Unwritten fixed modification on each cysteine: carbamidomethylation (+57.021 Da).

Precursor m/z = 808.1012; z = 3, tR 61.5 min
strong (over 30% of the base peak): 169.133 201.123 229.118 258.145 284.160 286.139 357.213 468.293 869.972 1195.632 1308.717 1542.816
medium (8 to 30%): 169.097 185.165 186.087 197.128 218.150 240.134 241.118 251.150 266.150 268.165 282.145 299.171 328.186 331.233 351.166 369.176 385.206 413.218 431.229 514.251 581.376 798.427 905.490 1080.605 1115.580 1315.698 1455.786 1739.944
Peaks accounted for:
  218.15 y2 +AK
  331.23 y3 +I
  468.29 y4 +H
  581.38 y5 +I
  1080.61 y9
  1195.63 y10 +D
  1308.72 y11 +I
  1455.79 y12 +F
  1542.82 y13 +S
  869.97 y15^2 +PV
  905.49 y16^2 +A
  286.14 b3 +N(deam)GL
  385.21 b4 +V
  514.25 b5 +E
  201.12 y2-NH3
  258.15 a3
  357.21 a4
  169.10 int AP
  169.13 int PV-CO
  197.13 int PV
  229.12 int VE
  251.15 int IH
  266.15 int PVS-H2O
  268.17 int VAP
  284.16 int PVS
  328.19 int VEV
  431.23 int PVSF
Proposed peptides:
  N(deam)GLVEVAPVSFIDEEQLIHIAK | fairly confident, 90%
Modifications: deamidation on N1
Cleavages seen: 14 of 21
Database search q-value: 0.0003
Taxon: Aliivibrio salmonicida
Stretches of unproven order: N1-L3, P8-V9, E14-L17, A21-K22

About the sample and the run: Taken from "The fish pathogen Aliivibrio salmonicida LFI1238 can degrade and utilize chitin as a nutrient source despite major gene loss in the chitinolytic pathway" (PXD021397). Species of origin: Aliivibrio salmonicida LFI1238. The sample: strain: LFI1238; medium: minimal medium with 1% beta-chitin as sole carbon source; time: mid-exponential phase. Cleavage enzyme: trypsin. For these measurements the instrument was Q Exactive and fragmentation was done by HCD.